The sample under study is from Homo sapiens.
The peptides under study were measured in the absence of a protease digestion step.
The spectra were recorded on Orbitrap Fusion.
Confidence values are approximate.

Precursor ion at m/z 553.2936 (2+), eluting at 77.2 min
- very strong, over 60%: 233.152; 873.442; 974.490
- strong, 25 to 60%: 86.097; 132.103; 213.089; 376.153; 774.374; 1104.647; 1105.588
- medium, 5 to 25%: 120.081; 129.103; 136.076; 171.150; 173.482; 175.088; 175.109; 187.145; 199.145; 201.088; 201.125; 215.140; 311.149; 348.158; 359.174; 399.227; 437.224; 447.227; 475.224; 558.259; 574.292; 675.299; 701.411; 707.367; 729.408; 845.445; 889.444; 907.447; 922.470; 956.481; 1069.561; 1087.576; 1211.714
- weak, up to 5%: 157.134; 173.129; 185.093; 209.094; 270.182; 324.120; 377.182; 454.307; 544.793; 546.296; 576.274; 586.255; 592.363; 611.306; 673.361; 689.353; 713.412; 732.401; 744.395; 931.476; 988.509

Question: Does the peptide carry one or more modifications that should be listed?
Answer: No modifications to list.

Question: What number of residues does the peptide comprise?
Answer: Residue count: 10.

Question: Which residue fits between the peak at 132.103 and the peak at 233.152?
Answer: Measured gap 101.049 versus residue mass 101.048: a match to threonine (T).

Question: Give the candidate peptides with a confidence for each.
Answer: VVAEPDYVTI
Certainty: 99%

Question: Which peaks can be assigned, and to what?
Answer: 132.103 is y1 +I, 233.152 is y2 +T, 707.367 is y6, 907.447 is y8 +AE, 199.145 is b2 +VV, 270.182 is b3 +A, 399.227 is b4 +E, 611.306 is b6 +PD, 774.374 is b7 +Y, 873.442 is b8 +V, 974.490 is b9 +T, 215.140 is y2-H2O, 689.353 is y6-H2O, 889.444 is y8-H2O, 988.509 is y9-H2O, 956.481 is b9-H2O, 171.150 is a2, 845.445 is a8, 1105.588 is parent, 173.129 is int(VT-CO), 185.093 is int(PD-CO), 201.088 is int(AE), 201.125 is int(VT), 213.089 is int(PD), 376.153 is int(PDY), 475.224 is int(PDYV), 576.274 is int(PDYVT), 86.097 is imm L/I, 136.076 is imm Y